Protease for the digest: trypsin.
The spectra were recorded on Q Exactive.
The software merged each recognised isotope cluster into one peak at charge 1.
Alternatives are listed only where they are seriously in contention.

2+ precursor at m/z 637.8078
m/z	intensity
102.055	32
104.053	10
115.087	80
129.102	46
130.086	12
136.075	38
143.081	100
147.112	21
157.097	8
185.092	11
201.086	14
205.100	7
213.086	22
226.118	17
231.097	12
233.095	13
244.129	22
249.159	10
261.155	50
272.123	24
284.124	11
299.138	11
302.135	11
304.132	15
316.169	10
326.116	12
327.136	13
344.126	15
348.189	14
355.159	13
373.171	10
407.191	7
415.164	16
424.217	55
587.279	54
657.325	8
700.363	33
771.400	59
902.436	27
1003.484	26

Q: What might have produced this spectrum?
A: AAETMALYYNK (99%)

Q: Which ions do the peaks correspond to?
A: y1 = 147.11; y2 = 261.16; y3 = 424.22; y4 = 587.28; y5 = 700.36; y6 = 771.40; y7 = 902.44; y8 = 1003.48; b2 = 143.08; b3 = 272.12; b4 = 373.17; y1-H2O = 129.10; y1-NH3 = 130.09; y3-NH3 = 407.19; b4-H2O = 355.16; a2 = 115.09; a3 = 244.13; int(AE) = 201.09; int(TM-CO) = 205.10; int(ET-H2O) = 213.09; int(ET) = 231.10; int(TM) = 233.10; int(AET-H2O) = 284.12; int(AET) = 302.14; int(TMA) = 304.13; int(MAL) = 316.17; int(ALY) = 348.19; imm. E = 102.06; imm. M = 104.05; imm. Y = 136.08

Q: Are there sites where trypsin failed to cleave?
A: None.

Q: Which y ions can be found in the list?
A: y1, y2, y3, y4, y5, y6, y7 and y8.